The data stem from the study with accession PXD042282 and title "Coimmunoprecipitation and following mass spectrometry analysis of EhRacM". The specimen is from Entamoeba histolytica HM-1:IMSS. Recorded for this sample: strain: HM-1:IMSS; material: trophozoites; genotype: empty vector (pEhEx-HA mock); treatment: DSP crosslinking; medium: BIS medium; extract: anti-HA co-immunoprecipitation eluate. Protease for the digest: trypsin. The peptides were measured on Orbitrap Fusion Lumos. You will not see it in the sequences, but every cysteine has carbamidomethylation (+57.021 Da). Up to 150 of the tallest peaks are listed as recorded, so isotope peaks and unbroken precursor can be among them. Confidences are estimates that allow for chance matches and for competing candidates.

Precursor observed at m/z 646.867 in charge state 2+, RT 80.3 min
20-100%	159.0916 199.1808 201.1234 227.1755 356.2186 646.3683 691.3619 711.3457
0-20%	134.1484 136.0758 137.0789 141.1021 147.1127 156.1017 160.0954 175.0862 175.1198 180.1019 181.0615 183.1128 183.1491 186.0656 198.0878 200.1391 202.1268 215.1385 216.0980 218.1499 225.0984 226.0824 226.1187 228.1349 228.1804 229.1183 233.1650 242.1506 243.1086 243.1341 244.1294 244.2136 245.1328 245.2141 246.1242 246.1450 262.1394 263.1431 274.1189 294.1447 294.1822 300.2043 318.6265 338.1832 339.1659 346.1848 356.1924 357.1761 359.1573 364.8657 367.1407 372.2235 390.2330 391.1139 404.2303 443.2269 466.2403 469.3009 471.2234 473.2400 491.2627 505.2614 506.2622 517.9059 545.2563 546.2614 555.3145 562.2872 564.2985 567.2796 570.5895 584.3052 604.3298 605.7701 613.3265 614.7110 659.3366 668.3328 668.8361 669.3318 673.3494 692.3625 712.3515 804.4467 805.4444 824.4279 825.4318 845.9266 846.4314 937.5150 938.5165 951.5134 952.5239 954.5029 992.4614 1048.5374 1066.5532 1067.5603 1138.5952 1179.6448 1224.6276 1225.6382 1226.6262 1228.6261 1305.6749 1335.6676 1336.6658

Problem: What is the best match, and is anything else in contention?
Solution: ILELLGYSWAK
Certainty: confident

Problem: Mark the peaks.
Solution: immonium Y = 136.0758; immonium Y isotope = 137.0789; y1 = 147.1127; immonium W = 159.0916; immonium W isotope = 160.0954; a2 = 199.1808; y2-H2O = 200.1391; y2-NH3 = 201.1234; y2-NH3 isotope = 202.1268; y2 = 218.1499; b2 = 227.1755; b2 isotope = 228.1804; b3 = 356.2186; y3 = 404.2303; b4 = 469.3009; y4 = 491.2627; y6 = 711.3457; y6 isotope = 712.3515; y7 = 824.4279; y7 isotope = 825.4318; y8 = 937.5150; y8 isotope = 938.5165; y9-H2O = 1048.5374; y9 = 1066.5532; y9 isotope = 1067.5603; y10 = 1179.6448
Looks chimeric with: DLQNLQSWFISVDKDK [z=3] - b2 = 229.1183; y2 = 262.1394; b3 = 357.1761; y3 = 390.2330; b4 = 471.2234; y4 = 505.2614; b5 = 584.3052; y5 = 604.3298; y6 = 691.3619; y7 = 804.4467; y8 = 951.5134; y10 = 1224.6276